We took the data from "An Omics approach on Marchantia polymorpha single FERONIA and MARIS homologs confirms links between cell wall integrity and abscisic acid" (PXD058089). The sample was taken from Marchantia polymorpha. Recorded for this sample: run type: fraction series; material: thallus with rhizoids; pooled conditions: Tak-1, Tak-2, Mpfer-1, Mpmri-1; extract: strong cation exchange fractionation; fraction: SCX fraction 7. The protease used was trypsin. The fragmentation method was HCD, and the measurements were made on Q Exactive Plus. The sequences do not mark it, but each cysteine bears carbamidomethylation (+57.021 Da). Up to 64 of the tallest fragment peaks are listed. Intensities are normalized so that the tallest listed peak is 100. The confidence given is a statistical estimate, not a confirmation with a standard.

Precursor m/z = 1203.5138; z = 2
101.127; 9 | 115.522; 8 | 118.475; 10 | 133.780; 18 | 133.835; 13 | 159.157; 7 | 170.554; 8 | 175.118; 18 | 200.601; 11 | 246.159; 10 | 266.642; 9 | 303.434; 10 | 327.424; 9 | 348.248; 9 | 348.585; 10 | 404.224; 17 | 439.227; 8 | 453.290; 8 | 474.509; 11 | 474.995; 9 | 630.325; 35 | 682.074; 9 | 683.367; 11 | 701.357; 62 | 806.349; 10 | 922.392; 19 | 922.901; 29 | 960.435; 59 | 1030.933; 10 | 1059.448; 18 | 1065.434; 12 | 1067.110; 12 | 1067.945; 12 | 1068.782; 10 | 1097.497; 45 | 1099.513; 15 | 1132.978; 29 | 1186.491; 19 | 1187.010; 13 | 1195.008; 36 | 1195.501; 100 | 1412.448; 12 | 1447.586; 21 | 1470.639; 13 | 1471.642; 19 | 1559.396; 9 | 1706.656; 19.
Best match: AAFGTDNQMNCVHGSDAPESAAR
Match confidence: very likely, 90%
Precursor mass error: +0.2 ppm; Intensity explained: 42%; Backbone bonds with an ion: 9 of 22; Precursor neutral mass: 2405.013 Da
Identified fragments: 175.118 y1 | 246.159 y2 | 404.224 y4 | 630.325 y6 | 701.357 y7 | 922.392 y17^2 | 922.901 y17^2 iso1 | 960.435 y10 | 1097.497 y11 | 1195.008 parent-17^2 | 1470.639 y14 | 1471.642 y14 iso1